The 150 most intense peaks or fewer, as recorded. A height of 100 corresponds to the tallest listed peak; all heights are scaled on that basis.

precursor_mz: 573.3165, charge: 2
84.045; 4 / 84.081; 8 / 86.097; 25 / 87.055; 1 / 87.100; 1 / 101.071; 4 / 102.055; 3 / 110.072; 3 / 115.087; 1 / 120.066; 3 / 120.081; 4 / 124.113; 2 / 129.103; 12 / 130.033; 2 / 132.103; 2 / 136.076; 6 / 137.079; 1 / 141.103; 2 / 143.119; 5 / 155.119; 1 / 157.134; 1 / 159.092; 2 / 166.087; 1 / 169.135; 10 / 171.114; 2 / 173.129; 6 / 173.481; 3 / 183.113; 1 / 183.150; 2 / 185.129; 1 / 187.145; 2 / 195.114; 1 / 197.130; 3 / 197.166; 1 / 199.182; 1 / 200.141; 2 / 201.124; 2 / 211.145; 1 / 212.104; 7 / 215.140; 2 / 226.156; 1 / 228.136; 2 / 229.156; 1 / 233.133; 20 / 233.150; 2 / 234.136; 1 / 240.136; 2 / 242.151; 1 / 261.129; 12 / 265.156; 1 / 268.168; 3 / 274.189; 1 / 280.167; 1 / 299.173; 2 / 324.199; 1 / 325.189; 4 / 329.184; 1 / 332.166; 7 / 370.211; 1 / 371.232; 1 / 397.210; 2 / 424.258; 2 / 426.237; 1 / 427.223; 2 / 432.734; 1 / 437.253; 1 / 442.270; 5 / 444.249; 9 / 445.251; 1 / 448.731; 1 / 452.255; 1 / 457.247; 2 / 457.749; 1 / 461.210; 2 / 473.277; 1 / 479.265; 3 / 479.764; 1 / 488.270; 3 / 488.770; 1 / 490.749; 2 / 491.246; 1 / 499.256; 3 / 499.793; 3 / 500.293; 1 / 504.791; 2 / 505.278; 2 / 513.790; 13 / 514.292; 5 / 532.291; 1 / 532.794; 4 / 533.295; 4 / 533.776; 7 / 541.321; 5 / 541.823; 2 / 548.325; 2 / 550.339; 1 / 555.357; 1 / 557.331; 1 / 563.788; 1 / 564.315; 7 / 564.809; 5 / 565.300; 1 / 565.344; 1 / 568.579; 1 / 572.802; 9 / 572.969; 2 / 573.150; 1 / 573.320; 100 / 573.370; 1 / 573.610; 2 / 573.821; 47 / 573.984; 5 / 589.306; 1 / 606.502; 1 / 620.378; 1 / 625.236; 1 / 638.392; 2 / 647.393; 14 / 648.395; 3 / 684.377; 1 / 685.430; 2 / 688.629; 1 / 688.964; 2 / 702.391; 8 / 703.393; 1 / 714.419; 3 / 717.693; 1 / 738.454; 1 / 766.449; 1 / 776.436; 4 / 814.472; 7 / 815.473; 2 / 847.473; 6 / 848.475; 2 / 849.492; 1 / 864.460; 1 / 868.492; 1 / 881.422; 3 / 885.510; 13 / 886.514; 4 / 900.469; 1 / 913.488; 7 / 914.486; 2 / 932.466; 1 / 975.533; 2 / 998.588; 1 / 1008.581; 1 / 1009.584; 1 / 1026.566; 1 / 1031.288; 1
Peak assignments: 120.066 = y1, 233.150 = y2, 444.249 = y4, 557.331 = y5, 685.430 = y6, 814.472 = y7, 885.510 = y8, 998.588 = y9, 261.129 = b2, 332.166 = b3, 461.210 = b4, 589.306 = b5, 702.391 = b6, 913.488 = b8, 457.247 = b8^2, 1026.566 = b9, 513.790 = b9^2, 102.055 = y1-H2O, 215.140 = y2-H2O, 329.184 = y3-H2O, 426.237 = y4-H2O, 427.223 = y4-NH3, 197.130 = b2-CH4SO, 268.168 = b3-CH4SO, 397.210 = b4-CH4SO, 638.392 = b6-CH4SO, 684.377 = b6-H2O, 849.492 = b8-CH4SO, 448.731 = b8-NH3^2, 505.278 = b9-NH3^2, 233.133 = a2, 541.321 = p-CH4SO^2, 564.315 = p-H2O^2, 564.809 = p-NH3^2, 573.320 = p^2, 157.134 = int. LA-CO, 183.150 = int. LP-CO, 185.129 = int. LA, 200.141 = int. NL-CO, 211.145 = int. LP, 212.104 = int. PN, 228.136 = int. NL, 325.189 = int. LPN, 371.232 = int. EKL, 442.270 = int. LAEK, 84.045 = Imm-E-H2O, 84.081 = Imm-K-NH3, 86.097 = Imm-L/I, 87.055 = Imm-N, 87.100 = Imm-L/I isotope, 234.136 = a2 isotope, 445.251 = y4 isotope, 457.749 = b8^2 isotope, 514.292 = b9^2 isotope, 541.823 = p-CH4SO^2 isotope, 573.821 = p^2 isotope, 703.393 = b6 isotope, 815.473 = y7 isotope, 886.514 = y8 isotope, 914.486 = b8 isotope
Top candidate: M(+15.99)LAEKLPNLT
Probability correct: 0.99
Modifications: oxidation on M1
Formula: C50H88N12O16S
Calculated mass: 1144.6162 Da
Precursor error: +2.0 ppm
Matched intensity: 64%
Backbone bonds with an ion: 8 of 9
Order not shown by the fragments: P7-N8
Probably mixed in: GIQAEPLYRV, 2+, precursor 573.32. Ions: 171.114 = b2, 274.189 = y2, 299.173 = b3, 370.211 = b4, 437.253 = y3, 499.256 = b5, 550.339 = y4, 647.393 = y5, 776.436 = y6, 847.473 = y7, 975.533 = y8

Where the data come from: This sample is of Homo sapiens origin. Recorded for this sample: run type: fraction series; strain: SK-N-MC expressing HLA-A*02:01; material: cells; health: Ewing sarcoma; treatment: interferon gamma; dose: 100 IU/mL; time: 24 h; extract: HLA class I peptides (bb7.2 immunoprecipitation); fraction: 10. The peptides were measured without protease digestion. Spectra were acquired by HCD fragmentation; the instrument was Orbitrap Fusion.